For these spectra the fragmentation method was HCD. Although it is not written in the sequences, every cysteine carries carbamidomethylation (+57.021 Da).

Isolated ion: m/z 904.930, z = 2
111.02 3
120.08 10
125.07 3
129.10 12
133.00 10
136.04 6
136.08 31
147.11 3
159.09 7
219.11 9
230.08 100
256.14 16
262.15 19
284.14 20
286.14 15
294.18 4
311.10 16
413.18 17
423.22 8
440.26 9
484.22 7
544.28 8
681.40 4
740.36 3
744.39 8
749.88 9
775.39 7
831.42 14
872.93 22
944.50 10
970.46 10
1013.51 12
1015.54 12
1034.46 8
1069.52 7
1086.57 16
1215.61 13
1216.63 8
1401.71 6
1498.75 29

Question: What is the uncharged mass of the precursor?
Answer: 1807.845 Da. Working: subtract the proton mass 1.00728 from the m/z, then multiply by 2.

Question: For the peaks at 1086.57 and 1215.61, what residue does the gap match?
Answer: Gap: 129.04 | Match: glutamate (E) | Residue mass: 129.04

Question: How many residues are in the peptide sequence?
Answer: Residues: 15.

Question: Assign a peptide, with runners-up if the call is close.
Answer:
* YM[+15.9949]PWEAALSSLSYFK 0.99

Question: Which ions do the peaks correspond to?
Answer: {"imm F": 120.08, "y(1)-H2O": 129.10, "imm Y": 136.08, "y(1)": 147.11, "imm W": 159.09, "y(2)": 294.18, "b(2)": 311.10, "PWE internal": 413.18, "PWEA internal": 484.22, "y(4)": 544.28, "y(6)": 744.39, "y(13)++": 749.88, "y(7)": 831.42, "parent-CH4SO++": 872.93, "y(8)": 944.50, "y(9)": 1015.54, "y(10)": 1086.57, "y(11)": 1215.61, "y(12)": 1401.71, "y(13)": 1498.75}

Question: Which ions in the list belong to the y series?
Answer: y1, y2, y4, y6, y7, y8, y9, y10, y11, y12 and y13.

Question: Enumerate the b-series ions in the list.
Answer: b2.

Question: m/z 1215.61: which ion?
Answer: The peak at m/z 1215.61 belongs to y(11), i.e. the last 11 residues (EAALSSLSYFK), charge 1+.

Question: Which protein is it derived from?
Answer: Aminopeptidase N (ANPEP, P15144), residues 692 to 706.